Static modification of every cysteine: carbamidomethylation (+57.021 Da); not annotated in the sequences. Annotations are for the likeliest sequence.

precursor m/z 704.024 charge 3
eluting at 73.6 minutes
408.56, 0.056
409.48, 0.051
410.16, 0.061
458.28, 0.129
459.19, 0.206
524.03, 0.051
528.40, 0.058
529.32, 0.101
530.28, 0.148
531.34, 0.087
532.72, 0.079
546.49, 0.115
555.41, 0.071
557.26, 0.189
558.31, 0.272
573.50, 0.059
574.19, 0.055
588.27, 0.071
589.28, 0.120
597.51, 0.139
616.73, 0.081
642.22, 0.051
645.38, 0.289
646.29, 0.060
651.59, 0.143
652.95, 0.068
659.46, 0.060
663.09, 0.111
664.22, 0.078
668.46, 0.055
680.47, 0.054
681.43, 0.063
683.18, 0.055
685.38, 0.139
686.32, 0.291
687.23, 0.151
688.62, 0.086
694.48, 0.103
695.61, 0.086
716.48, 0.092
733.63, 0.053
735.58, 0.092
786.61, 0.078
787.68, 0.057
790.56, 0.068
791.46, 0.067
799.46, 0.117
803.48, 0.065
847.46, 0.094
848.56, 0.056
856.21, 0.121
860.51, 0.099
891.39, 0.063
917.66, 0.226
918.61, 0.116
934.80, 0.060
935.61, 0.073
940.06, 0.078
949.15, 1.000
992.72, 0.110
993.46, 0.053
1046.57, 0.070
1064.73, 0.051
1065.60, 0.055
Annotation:
| m/z | ion |
|---|---|
| 546.49 | y4 |
| 645.38 | y5 |
| 716.48 | y6 |
| 803.48 | y7 |
| 860.51 | y8 |
| 917.66 | y9 |
| 1064.73 | y10 |
| 663.09 | y12 2+ |
| 790.56 | y15 2+ |
| 651.59 | y18 3+ |
| 685.38 | b7 |
| 1046.57 | b10 |
| 597.51 | b11 2+ |
| 847.46 | b17 2+ |
| 528.40 | y4-H2O |
| 529.32 | y4-NH3 |
| 646.29 | y5 iso1 |
| 918.61 | y9 iso1 |
Possible sequences:
1. TGPFKPGTPYFGGSAVELER - almost certain
Modifications: none
Chemical formula: C97H144N24O29
Intensity explained: 28%
Backbone bonds with an ion: 12 of 19
Protein's organism: Myxococcus xanthus
Measured neutral mass: 2109.050 Da
Stretches of unproven order: T1-G2, P3-K5, P6-G7, P9-Y10, L18-R20

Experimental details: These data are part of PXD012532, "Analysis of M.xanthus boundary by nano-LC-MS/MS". The origin of the sample is Myxococcus xanthus DK 1622. The sample: strain: DK1622; material: colony cells from interaction zone; medium: CTT agar (1.5%); pairing: wild type with wild type (non-boundary); genotype: wild type. enzyme=trypsin. Note that the data were acquired on LTQ Orbitrap Velos with CID fragmentation. Fragment tolerance: 0.5 m/z.